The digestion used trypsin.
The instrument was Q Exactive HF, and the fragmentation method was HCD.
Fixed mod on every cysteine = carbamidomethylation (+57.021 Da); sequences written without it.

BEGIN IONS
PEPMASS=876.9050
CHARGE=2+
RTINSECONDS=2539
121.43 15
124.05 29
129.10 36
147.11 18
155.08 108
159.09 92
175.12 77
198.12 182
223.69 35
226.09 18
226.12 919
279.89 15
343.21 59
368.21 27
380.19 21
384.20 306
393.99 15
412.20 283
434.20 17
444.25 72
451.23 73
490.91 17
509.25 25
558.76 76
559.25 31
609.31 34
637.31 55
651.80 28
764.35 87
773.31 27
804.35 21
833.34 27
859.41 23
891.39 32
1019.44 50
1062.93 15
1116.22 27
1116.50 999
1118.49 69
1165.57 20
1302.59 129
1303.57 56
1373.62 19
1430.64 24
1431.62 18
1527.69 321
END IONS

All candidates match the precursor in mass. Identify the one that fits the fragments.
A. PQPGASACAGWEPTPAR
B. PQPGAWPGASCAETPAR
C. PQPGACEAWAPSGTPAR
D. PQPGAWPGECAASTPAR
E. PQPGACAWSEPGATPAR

B.

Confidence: 0.99
Ion assignments:
y1: 175.12
y3: 343.21
y4: 444.25
y7: 804.35
y8: 891.39
y10: 1019.44
y11: 1116.50
y11++: 558.76
y12: 1302.59
y12++: 651.80
y13: 1373.62
y14: 1430.64
y15: 1527.69
y15++: 764.35
b2: 226.12
b4: 380.19
b5: 451.23
b6: 637.31
b5-NH3: 434.20
a2: 198.12
a6: 609.31
internal-PG: 155.08
internal-PGAW: 412.20
internal-PGAWP: 509.25
W immonium: 159.09